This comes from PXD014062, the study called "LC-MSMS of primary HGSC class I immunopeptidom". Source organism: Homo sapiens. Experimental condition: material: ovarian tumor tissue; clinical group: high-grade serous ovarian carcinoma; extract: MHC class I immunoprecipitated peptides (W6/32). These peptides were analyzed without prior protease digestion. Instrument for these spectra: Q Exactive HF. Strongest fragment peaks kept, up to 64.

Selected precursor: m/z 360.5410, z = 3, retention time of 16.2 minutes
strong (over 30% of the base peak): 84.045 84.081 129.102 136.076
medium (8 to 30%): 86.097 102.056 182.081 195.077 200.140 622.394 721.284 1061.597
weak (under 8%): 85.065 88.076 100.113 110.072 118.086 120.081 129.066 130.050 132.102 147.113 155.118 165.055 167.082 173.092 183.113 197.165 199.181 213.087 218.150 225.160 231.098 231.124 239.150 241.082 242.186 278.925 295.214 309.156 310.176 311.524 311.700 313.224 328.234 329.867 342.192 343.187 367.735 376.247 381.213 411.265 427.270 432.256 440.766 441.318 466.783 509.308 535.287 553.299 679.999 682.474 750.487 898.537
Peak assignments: 84.045 is imm E-H2O; 84.081 is imm K-NH3; 86.097 is imm L/I; 102.056 is a1; 136.076 is imm Y; 182.081 is y1; 231.098 is a2; 241.082 is b2-H2O; 310.176 is y2; 311.700 is y5^2; 313.224 is internal AKL; 328.234 is internal KAK; 381.213 is y3; 411.265 is y7^2; 440.766 is b8-H2O^2; 441.318 is internal AKLK; 466.783 is y8-H2O^2; 509.308 is y4; 553.299 is b5-H2O; 622.394 is y5; 750.487 is y6; 898.537 is b8
Rank 1: EEAKLKAKY
Confidence in the match: 0.99
Runners-up: n/a
Modified residues: none
Chemical formula: C49H82N12O15
Explained intensity: 47%
Cleavages seen: 7 of 8
From protein: Alpha-endosulfine (ENSA, O43768)
Species: Homo sapiens
Residues the ladder does not order: none